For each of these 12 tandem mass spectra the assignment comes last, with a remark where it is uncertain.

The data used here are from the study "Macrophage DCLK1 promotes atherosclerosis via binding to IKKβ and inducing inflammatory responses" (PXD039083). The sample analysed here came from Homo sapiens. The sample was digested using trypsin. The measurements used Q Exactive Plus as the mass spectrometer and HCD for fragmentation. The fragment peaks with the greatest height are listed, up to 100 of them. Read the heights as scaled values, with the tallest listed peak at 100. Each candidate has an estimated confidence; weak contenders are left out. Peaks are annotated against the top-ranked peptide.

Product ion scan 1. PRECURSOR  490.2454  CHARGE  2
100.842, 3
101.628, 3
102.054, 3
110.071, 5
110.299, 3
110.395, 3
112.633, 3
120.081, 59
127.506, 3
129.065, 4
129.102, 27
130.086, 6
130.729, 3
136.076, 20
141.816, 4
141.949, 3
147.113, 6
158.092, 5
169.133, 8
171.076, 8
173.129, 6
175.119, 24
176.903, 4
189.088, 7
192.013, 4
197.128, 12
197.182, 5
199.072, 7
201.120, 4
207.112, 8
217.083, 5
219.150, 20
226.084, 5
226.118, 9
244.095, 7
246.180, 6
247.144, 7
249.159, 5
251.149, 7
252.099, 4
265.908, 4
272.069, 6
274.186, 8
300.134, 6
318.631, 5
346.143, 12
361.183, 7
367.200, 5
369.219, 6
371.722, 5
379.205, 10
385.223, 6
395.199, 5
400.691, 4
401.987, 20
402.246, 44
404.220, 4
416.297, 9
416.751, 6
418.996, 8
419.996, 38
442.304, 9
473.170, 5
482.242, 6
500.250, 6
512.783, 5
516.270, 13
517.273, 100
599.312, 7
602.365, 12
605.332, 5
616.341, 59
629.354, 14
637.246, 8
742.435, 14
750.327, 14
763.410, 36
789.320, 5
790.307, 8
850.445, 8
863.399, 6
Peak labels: 102.054 = a1 | 120.081 = immonium F | 158.092 = y1-NH3 | 175.119 = y1 | 189.088 = a2 | 199.072 = b2-H2O | 217.083 = b2 | 219.150 = int FV-CO | 244.095 = int DQ | 247.144 = int FV | 274.186 = y2 | 346.143 = b3-H2O | 385.223 = y3-NH3 | 402.246 = y3 | 500.250 = y4-NH3 | 517.273 = y4 | 599.312 = y5-NH3 | 616.341 = y5 | 763.410 = y6 | 850.445 = y7
Proposed peptides:
1) ESFVDQVR: secure, 99%
Mods: none; Chemical formula: C42H66N12O15; Precursor error: -0.8 ppm; Matched intensity: 48%; From protein: Serine/threonine-protein kinase WNK1 (WNK1, Q9H4A3); Organism: Homo sapiens; Residues whose order the peaks leave open: none

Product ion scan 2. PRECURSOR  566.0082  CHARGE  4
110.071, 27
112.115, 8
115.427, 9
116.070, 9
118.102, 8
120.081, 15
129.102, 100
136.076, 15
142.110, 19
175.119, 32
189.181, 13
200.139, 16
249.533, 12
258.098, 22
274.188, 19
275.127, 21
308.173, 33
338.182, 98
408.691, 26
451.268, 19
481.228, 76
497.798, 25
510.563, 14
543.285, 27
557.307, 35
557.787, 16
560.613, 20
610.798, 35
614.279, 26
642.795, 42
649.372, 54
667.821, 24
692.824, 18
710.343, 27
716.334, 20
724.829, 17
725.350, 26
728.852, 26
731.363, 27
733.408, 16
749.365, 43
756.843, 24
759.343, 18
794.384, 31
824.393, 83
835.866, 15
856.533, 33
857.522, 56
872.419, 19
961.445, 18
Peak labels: 136.076 = immonium Y | 175.119 = y1 | 200.139 = b2 | 338.182 = y2 | 451.268 = y3 | 610.798 = y10-CH4SO++ | 614.279 = y9++ | 642.795 = y10++ | 649.372 = y5 | 749.365 = b7 | 756.843 = y12++
Proposed peptides:
1) AKIDM[Oxidation]SSNNGC[Carbamidomethyl]M[Oxidation]RDPTLYR: probable, 90%
Mods: oxidation on M5, carbamidomethylation on C11 and oxidation on M12; Chemical formula: C90H149N29O33S3; Precursor error: +0.1 ppm; Matched intensity: 28%; From protein: Bifunctional glutamate/proline--tRNA ligase (EPRS1, P07814); Organism: Homo sapiens; Residues whose order the peaks leave open: A1-K2, I3-S7, C11-D14, P15-T16

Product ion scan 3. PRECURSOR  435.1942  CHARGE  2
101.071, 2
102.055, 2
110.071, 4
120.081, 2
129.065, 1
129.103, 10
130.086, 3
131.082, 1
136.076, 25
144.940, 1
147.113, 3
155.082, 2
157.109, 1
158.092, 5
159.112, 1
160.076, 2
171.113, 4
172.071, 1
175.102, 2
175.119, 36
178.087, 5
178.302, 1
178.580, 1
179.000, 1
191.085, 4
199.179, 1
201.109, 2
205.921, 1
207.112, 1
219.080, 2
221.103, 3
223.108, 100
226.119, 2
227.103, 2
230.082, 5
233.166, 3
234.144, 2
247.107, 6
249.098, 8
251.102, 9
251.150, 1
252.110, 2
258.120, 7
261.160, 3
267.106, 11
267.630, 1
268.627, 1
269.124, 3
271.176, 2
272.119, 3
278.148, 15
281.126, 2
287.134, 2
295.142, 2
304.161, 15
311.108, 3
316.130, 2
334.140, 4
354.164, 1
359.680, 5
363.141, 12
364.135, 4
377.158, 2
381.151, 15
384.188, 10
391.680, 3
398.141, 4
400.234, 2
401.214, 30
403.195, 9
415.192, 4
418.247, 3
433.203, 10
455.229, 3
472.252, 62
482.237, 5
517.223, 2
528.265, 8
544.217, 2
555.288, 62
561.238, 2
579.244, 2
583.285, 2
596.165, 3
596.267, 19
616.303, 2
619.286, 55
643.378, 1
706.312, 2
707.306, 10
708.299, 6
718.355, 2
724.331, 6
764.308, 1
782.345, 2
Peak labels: 102.055 = immonium E | 136.076 = immonium Y | 157.109 = y1-H2O | 158.092 = y1-NH3 | 175.119 = y1 | 191.085 = int M[Oxidation]A-CO | 219.080 = int M[Oxidation]A | 223.108 = a2 | 227.103 = int PE | 251.102 = b2 | 287.134 = y2-NH3 | 304.161 = y2 | 311.108 = int YM[Oxidation] | 316.130 = int M[Oxidation]AP | 334.140 = b3-CH4SO | 359.680 = y6-CH4SO++ | 384.188 = y3-NH3 | 391.680 = y6++ | 398.141 = b3 | 401.214 = y3 | 403.195 = precursor-CH4SO++ | 455.229 = y4-NH3 | 472.252 = y4 | 555.288 = y5-CH4SO | 619.286 = y5 | 718.355 = y6-CH4SO | 782.345 = y6
Proposed peptides:
1) SYM[Oxidation]APER: secure, 99%
Mods: oxidation on M3; Chemical formula: C36H56N10O13S; Precursor error: -1.2 ppm; Matched intensity: 64%; From protein: Dual specificity mitogen-activated protein kinase kinase 2 (MAP2K2, P36507); Organism: Homo sapiens; Residues whose order the peaks leave open: none

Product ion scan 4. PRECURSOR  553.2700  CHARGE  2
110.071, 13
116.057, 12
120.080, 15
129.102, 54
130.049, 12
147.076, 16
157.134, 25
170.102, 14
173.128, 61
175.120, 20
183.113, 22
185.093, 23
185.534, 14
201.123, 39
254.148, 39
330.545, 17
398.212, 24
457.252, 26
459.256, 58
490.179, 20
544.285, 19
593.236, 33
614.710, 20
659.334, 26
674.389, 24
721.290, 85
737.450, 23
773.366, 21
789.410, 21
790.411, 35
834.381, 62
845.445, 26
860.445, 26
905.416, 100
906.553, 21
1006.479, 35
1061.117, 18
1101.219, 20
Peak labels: 173.128 = a2 | 175.120 = y1 | 183.113 = b2-H2O | 201.123 = b2 | 254.148 = b3-H2O | 593.236 = y4 | 721.290 = y5 | 834.381 = y6 | 905.416 = y7
Proposed peptides:
1) VTALQEEC[Carbamidomethyl]R: secure, 99%
Mods: carbamidomethylation on C8; Chemical formula: C44H76N14O17S; Precursor error: +1.9 ppm; Matched intensity: 41%; From protein: GRIP and coiled-coil domain-containing protein 2 (GCC2, Q8IWJ2); Organism: Homo sapiens; Residues whose order the peaks leave open: V1-T2, E6-C8

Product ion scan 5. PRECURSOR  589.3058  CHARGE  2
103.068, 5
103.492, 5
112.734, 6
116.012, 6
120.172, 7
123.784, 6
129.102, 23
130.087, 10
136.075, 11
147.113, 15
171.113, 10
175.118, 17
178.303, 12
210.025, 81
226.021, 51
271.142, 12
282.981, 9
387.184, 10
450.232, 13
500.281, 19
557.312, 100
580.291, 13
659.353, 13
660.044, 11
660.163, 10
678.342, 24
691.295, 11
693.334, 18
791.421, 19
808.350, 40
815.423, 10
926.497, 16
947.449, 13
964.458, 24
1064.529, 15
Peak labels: 171.113 = b2 | 175.118 = y1 | 387.184 = b4 | 450.232 = y4 | 500.281 = b5 | 580.291 = precursor-H2O++ | 678.342 = y6 | 791.421 = y7 | 815.423 = b8 | 1064.529 = y10
Proposed peptides:
1) LGSEIIDSSTR: secure, 99%
Mods: none; Chemical formula: C48H84N14O20; Precursor error: -1.3 ppm; Matched intensity: 22%; From protein: Dual serine/threonine and tyrosine protein kinase (DSTYK, Q6XUX3); Organism: Homo sapiens; Residues whose order the peaks leave open: S3-E4, I6-D7, S9-T10

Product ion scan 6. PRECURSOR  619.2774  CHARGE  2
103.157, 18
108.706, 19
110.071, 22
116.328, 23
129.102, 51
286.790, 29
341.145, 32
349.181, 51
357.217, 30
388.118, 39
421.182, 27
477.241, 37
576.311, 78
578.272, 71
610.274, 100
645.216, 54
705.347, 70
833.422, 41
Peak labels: 341.145 = b3-CH4SO | 349.181 = y3 | 388.118 = b3-NH3 | 477.241 = y4 | 576.311 = y5 | 610.274 = precursor-H2O++ | 645.216 = b5-NH3 | 705.347 = y6 | 833.422 = y7
Proposed peptides:
1) QEM[Oxidation]QEVQSSR: secure, 99%
Mods: oxidation on M3; Chemical formula: C47H80N16O21S; Precursor error: -0.2 ppm; Matched intensity: 63%; From protein: Heterogeneous nuclear ribonucleoproteins A2/B1 (HNRNPA2B1, P22626); Organism: Homo sapiens; Residues whose order the peaks leave open: Q1-M3, S8-R10

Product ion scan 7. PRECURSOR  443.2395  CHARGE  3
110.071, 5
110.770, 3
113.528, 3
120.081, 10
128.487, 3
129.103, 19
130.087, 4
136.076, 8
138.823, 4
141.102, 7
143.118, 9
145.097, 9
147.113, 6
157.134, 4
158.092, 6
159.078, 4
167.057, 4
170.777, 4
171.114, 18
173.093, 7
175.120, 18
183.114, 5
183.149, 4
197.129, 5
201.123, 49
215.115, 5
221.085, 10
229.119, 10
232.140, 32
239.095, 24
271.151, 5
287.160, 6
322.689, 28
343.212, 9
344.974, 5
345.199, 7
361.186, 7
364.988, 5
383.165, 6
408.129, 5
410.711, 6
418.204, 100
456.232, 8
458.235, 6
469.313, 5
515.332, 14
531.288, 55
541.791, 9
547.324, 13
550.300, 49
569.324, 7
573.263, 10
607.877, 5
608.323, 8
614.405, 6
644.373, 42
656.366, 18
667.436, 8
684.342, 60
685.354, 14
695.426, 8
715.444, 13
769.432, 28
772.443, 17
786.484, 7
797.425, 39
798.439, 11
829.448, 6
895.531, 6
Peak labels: 143.118 = int IG-CO | 158.092 = y1-NH3 | 171.114 = int IG | 175.120 = y1 | 201.123 = a2 | 215.115 = y2-NH3 | 229.119 = b2 | 232.140 = y2 | 271.151 = int NR | 322.689 = y6++ | 361.186 = y3 | 418.204 = y4 | 456.232 = int NRGQ | 531.288 = y5 | 541.791 = y10-NH3++ | 550.300 = y10++ | 644.373 = y6 | 684.342 = b6 | 769.432 = a7 | 797.425 = b7 | 829.448 = y8
Proposed peptides:
1) DLNRGQIIGEGR: secure, 99%
Mods: none; Chemical formula: C54H94N20O19; Precursor error: -2.8 ppm; Matched intensity: 61%; From protein: Small ribosomal subunit protein uS5m (MRPS5, P82675); Organism: Homo sapiens; Residues whose order the peaks leave open: D1-L2, N3-R4, G5-Q6

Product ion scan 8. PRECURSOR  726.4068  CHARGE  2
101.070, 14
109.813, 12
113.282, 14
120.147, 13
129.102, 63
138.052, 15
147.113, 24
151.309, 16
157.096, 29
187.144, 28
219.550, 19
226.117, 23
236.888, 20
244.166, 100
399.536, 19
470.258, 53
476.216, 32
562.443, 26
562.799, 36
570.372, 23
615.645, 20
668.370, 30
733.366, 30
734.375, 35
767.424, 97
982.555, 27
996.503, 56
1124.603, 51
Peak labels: 129.102 = y1-H2O | 147.113 = y1 | 187.144 = a2 | 244.166 = y2 | 470.258 = y4 | 562.799 = y10++ | 570.372 = b5 | 668.370 = b6-NH3 | 767.424 = y7 | 982.555 = b9 | 996.503 = y9 | 1124.603 = y10
Proposed peptides:
1) ITIKNDPSLPEPK: secure, 99%
Mods: none; Chemical formula: C65H110N16O21; Precursor error: -2.8 ppm; Matched intensity: 64%; From protein: Asparagine--tRNA ligase, cytoplasmic (NARS1, O43776); Organism: Homo sapiens; Residues whose order the peaks leave open: I1-I3, P7-L9, P10-E11

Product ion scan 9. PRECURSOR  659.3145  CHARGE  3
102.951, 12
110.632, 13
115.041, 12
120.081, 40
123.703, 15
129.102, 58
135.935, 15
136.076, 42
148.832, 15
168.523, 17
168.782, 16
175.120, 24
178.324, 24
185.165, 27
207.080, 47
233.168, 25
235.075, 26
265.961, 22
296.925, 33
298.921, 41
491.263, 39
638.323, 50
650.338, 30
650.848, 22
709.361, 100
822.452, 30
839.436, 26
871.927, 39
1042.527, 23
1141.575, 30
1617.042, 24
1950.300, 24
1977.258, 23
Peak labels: 120.081 = immonium F | 175.120 = y1 | 207.080 = a2 | 235.075 = b2 | 491.263 = y4 | 638.323 = y5 | 709.361 = y6 | 822.452 = y7 | 1141.575 = y10
Proposed peptides:
1) M[Oxidation]SPLDM[Oxidation]KDGFLAFQTSR: probable, 90%
Mods: oxidation on M1 and oxidation on M6; Chemical formula: C85H134N22O28S2; Precursor error: +1.9 ppm; Matched intensity: 39%; From protein: Trafficking protein particle complex subunit 1 (TRAPPC1, Q9Y5R8); Organism: Homo sapiens; Residues whose order the peaks leave open: M1-S2, P3-K7, D8-F10, Q14-S16

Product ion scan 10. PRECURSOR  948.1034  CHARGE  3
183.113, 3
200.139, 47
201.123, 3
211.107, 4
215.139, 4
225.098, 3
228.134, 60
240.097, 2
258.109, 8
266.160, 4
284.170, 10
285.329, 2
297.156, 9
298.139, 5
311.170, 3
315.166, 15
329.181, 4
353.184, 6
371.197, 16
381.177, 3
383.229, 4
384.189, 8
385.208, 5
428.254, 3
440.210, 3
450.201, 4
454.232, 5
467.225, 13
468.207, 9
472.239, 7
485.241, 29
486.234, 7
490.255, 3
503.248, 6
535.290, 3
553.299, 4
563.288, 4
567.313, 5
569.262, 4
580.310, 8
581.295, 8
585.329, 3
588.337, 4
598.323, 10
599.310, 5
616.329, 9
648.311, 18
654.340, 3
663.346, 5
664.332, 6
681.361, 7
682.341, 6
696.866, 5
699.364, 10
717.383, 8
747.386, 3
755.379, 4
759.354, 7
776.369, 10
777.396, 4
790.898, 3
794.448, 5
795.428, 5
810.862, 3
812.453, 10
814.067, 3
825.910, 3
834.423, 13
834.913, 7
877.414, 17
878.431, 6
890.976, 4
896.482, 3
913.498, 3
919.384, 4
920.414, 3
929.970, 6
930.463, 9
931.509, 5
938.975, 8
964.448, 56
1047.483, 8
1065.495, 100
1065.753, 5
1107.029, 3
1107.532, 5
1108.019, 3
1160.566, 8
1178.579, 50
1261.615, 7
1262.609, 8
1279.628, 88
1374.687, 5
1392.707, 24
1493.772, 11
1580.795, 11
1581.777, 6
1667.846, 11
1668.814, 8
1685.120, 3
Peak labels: 315.166 = y3-H2O | 696.866 = y12++ | 747.386 = y13++ | 755.379 = y7-H2O | 790.898 = y14++ | 825.910 = y15-NH3++ | 834.423 = y15++ | 929.970 = y17-NH3++ | 930.463 = y17-NH3++ isotope | 1261.615 = y11-H2O | 1262.609 = y11-NH3 | 1279.628 = y11 | 1374.687 = y12-H2O | 1392.707 = y12 | 1493.772 = y13 | 1580.795 = y14 | 1667.846 = y15
Proposed peptides:
1) C[Carbamidomethyl]NEC[Carbamidomethyl]GKAFAHSSTLIQHQTTHTGEK: uncertain, 60%

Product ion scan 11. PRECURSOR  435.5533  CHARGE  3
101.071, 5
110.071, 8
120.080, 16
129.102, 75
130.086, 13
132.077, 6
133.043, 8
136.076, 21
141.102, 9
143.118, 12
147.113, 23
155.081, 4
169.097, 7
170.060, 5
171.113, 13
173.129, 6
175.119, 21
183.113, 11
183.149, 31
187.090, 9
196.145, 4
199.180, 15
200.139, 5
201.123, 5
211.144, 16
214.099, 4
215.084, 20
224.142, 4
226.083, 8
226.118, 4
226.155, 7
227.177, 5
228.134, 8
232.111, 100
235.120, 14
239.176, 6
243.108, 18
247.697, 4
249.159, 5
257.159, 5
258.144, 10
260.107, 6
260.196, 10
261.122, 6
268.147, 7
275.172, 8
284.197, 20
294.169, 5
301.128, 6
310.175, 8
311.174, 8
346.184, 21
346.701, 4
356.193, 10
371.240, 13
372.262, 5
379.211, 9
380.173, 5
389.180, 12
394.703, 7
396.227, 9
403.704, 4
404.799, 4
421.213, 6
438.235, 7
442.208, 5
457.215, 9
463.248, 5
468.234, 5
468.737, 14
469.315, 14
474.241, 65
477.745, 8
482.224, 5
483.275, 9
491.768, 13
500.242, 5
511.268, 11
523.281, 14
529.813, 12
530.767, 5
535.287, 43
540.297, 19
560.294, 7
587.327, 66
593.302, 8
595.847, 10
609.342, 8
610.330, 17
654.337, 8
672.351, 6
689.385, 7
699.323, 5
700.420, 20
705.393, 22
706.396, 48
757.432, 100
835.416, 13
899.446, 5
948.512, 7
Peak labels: 101.071 = immonium Q | 110.071 = immonium H | 129.102 = y1-H2O | 130.086 = y1-NH3 | 133.043 = a1 | 136.076 = immonium Y | 147.113 = y1 | 232.111 = a2 | 257.159 = y2-H2O | 258.144 = y2-NH3 | 260.107 = b2 | 268.147 = y4++ | 275.172 = y2 | 389.180 = int PYQ | 421.213 = y3-NH3 | 438.235 = y3 | 511.268 = int PLYH | 523.281 = y8++ | 535.287 = y4 | 672.351 = y5 | 835.416 = y6 | 948.512 = y7
Proposed peptides:
1) C[Carbamidomethyl]VPLYHPYQK: secure, 99%
Mods: carbamidomethylation on C1; Chemical formula: C61H89N15O15S; Precursor error: -0.2 ppm; Matched intensity: 30%; From protein: General transcription factor 3C polypeptide 4 (GTF3C4, Q9UKN8); Organism: Homo sapiens; Residues whose order the peaks leave open: C1-V2

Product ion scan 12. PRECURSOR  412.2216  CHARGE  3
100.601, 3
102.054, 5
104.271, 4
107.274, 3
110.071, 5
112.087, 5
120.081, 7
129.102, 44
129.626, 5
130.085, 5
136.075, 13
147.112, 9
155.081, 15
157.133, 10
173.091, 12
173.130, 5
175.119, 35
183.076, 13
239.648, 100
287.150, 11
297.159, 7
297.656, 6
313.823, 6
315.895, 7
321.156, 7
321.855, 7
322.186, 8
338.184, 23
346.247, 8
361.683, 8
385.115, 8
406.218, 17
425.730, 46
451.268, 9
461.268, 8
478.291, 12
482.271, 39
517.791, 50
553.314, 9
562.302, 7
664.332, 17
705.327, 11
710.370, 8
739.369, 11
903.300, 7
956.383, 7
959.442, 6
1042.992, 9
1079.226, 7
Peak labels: 102.054 = a1 | 112.087 = immonium R-NH3 | 120.081 = immonium F | 173.091 = a2 | 175.119 = y1 | 183.076 = b2-H2O | 239.648 = y3++ | 297.159 = y4++ | 361.683 = y5++ | 406.218 = precursor-H2O+++ | 425.730 = y6++ | 461.268 = y3-NH3 | 478.291 = y3 | 482.271 = y7++ | 517.791 = y8++ | 553.314 = y9++ | 705.327 = y5-NH3 | 739.369 = b7-H2O
Proposed peptides:
1) EAALKEDFRR: secure, 99%
Mods: none; Chemical formula: C53H87N17O17; Precursor error: -2.9 ppm; Matched intensity: 58%; From protein: SUN domain-containing protein 2 (SUN2, Q9UH99); Organism: Homo sapiens; Residues whose order the peaks leave open: F8-R9